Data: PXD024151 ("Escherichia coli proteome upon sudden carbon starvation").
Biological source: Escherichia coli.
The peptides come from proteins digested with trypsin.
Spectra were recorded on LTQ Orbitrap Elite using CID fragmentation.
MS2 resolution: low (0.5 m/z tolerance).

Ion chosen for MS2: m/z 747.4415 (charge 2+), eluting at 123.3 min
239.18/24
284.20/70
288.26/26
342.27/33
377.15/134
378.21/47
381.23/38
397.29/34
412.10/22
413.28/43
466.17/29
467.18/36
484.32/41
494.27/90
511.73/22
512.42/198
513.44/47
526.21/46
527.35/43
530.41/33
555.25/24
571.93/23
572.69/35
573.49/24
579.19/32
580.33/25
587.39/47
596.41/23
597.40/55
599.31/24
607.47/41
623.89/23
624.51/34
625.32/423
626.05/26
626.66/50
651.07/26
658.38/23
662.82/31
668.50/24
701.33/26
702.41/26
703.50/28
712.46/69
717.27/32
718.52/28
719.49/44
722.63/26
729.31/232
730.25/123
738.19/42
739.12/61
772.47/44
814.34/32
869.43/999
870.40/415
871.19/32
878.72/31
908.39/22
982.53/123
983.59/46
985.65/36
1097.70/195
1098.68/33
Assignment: VALLDIPANGEIIR (99%)
Formula: C67H116N18O20; Monoisotopic mass: 1492.8613 Da; Backbone bonds with an ion: 9 of 13; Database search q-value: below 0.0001; Protein match: Galactarate dehydratase (L-threo-forming) (garD, P39829); Protein's organism: Escherichia coli
Marked peaks: 288.26: y2 | 530.41: y4 | 587.39: y5 | 701.33: y6 | 772.47: y7 | 869.43: y8 | 982.53: y9 | 1097.70: y10 | 284.20: b3 | 397.29: b4 | 512.42: b5 | 625.32: b6 | 722.63: b7 | 494.27: b5-H2O | 607.47: b6-H2O | 484.32: a5 | 870.40: y8 iso1 | 983.59: y9 iso1 | 1098.68: y10 iso1